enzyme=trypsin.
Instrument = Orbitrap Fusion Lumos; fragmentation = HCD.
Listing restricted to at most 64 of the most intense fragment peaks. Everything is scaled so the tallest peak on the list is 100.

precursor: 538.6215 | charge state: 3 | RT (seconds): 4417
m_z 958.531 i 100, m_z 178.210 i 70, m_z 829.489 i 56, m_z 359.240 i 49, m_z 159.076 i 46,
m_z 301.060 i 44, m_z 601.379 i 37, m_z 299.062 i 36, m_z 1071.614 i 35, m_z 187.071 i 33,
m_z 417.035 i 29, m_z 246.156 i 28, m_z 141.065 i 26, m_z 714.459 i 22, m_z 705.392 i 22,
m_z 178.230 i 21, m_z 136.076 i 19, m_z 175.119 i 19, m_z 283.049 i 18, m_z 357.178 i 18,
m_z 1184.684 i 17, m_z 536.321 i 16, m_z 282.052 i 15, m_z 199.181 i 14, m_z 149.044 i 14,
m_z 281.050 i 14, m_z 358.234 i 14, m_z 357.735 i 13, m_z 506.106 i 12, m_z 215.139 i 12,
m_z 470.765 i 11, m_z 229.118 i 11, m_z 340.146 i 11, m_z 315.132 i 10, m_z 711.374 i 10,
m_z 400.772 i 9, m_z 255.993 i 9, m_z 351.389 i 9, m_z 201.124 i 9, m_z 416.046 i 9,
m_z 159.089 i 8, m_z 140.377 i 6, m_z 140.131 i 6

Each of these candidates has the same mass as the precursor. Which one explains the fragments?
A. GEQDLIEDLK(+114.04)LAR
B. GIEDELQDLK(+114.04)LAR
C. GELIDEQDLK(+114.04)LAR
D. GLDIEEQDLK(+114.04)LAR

A. Matching the b and y ions to the spectrum gives 11 for A, 7 for B, 8 for C and 7 for D.

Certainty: near certain, 99%
Fragment ions:
175.12: y1
246.16: y2
359.24: y3
601.38: y4
714.46: y5
357.74: y5²⁺
829.49: y6
958.53: y7
1071.61: y8
187.07: b2
315.13: b3
470.77: y7-H2O²⁺
705.39: y11-H2O²⁺
711.37: b12-H2O²⁺
159.08: a2
201.12: internal-DL-CO
229.12: internal-DL
357.18: internal-QDL